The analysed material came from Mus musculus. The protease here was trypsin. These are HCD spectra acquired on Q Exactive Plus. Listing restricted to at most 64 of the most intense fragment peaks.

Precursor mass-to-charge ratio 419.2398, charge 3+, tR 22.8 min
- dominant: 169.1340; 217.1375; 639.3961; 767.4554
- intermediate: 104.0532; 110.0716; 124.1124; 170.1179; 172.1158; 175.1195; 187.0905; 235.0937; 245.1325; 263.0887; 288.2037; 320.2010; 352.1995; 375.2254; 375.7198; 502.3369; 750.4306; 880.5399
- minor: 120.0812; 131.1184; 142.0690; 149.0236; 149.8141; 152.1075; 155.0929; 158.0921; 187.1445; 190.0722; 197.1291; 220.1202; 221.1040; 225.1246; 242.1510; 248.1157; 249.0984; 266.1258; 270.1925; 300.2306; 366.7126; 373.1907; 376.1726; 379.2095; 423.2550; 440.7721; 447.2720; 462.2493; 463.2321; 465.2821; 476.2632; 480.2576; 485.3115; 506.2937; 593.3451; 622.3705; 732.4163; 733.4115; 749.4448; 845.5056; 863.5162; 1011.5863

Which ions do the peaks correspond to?
175.1195 [y1], 288.2037 [y2], 502.3369 [y3], 639.3961 [y4], 320.2010 [y4++], 767.4554 [y5], 880.5399 [y6], 440.7721 [y6++], 1011.5863 [y7], 506.2937 [y7++], 245.1325 [b2], 376.1726 [b3], 158.0921 [y1-NH3], 270.1925 [y2-H2O], 485.3115 [y3-NH3], 622.3705 [y4-NH3], 750.4306 [y5-NH3], 375.7198 [y5-NH3++], 863.5162 [y6-NH3], 217.1375 [a2], 235.0937 [internal MM-CO], 242.1510 [internal LQ], 263.0887 [internal MM], 266.1258 [internal QH], 352.1995 [internal HK[+86.0368]], 373.1907 [internal MLQ], 379.2095 [internal LQH], 465.2821 [internal HK[+86.0368]I], 480.2576 [internal QHK[+86.0368]], 593.3451 [internal LQHK[+86.0368]], 104.0532 [immonium M], 110.0716 [immonium H]

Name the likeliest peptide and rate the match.
LMMLQHK[+86.0368]IR, 90%

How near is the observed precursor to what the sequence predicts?
Computed m/z 419.2386, giving +2.8 ppm error.

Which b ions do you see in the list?
b2 and b3.

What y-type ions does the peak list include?
y1, y2, y3, y4, y5, y6 and y7.